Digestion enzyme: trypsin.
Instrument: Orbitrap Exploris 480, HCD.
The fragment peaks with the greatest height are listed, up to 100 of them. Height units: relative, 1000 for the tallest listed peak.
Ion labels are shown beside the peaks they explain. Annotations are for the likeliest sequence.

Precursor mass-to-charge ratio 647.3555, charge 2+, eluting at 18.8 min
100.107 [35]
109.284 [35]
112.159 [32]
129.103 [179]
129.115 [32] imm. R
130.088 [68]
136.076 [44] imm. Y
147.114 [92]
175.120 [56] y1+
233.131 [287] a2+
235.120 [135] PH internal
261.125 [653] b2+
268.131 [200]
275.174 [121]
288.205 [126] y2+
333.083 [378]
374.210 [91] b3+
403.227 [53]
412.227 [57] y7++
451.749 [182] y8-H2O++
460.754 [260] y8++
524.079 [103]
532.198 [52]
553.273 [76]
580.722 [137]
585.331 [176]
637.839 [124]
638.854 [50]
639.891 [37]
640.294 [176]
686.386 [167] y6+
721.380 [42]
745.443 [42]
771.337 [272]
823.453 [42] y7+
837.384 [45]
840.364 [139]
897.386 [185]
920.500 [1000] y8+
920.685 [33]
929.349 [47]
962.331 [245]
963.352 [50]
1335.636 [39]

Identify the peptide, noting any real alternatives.
PYIPHTPAEIR
Certainty: almost certain, 99%
Other candidates: none

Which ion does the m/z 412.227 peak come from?
The identity of the m/z 412.227 peak is y7++: the last 7 residues (HTPAEIR), charge 2+.

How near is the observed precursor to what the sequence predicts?
m/z (calc) = 647.3511; error = +6.7 ppm.